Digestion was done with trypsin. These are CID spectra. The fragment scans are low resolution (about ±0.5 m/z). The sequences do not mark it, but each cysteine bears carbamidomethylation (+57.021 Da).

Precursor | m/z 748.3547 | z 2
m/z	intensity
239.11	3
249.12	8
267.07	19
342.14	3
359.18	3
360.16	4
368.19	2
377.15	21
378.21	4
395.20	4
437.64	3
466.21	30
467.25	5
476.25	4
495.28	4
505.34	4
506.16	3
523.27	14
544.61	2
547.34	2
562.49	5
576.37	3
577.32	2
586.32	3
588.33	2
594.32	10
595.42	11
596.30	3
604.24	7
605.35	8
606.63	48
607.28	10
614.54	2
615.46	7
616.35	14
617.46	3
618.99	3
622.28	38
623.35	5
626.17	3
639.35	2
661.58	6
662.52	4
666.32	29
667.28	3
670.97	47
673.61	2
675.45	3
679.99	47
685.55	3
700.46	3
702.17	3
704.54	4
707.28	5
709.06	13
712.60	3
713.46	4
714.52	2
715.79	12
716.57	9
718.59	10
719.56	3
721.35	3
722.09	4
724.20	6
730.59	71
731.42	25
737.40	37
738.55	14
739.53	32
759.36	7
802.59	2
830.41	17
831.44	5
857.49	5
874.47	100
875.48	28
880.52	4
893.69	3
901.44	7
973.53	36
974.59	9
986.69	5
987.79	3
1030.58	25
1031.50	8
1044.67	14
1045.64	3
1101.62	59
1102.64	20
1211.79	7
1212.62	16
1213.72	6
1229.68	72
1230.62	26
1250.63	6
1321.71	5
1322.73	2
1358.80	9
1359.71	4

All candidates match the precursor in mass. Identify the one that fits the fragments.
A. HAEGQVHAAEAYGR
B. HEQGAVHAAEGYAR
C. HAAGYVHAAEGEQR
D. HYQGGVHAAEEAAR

B. Count of matched b and y ions: 19 for A, 26 for B, 5 for C and 8 for D.

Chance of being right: 0.99
Ion assignments:
a2 239.11
b2-H2O 249.12
b2 267.07
b3-H2O 377.15
b3 395.20
y4 466.21
y4 13C 467.25
a5 495.28
b5-H2O 505.34
b5 523.27
a6 594.32
y5 595.42
y5 13C 596.30
b6-H2O 604.24
b6-NH3 605.35
b6 622.28
b6 13C 623.35
y6 666.32
y6 13C 667.28
y13-H2O^2+ 670.97
y13^2+ 679.99
y7 737.40
y7 13C 738.55
precursor-H2O^2+ 739.53
b7 759.36
b8 830.41
b8 13C 831.44
y8-NH3 857.49
y8 874.47
y8 13C 875.48
b9 901.44
y9 973.53
y9 13C 974.59
b10 1030.58
b10 13C 1031.50
y10 1044.67
y10 13C 1045.64
y11 1101.62
y11 13C 1102.64
y12-NH3 1212.62
y12-NH3 13C 1213.72
y12 1229.68
y12 13C 1230.62
b12 1250.63
b13 1321.71
b13 13C 1322.73
y13 1358.80
y13 13C 1359.71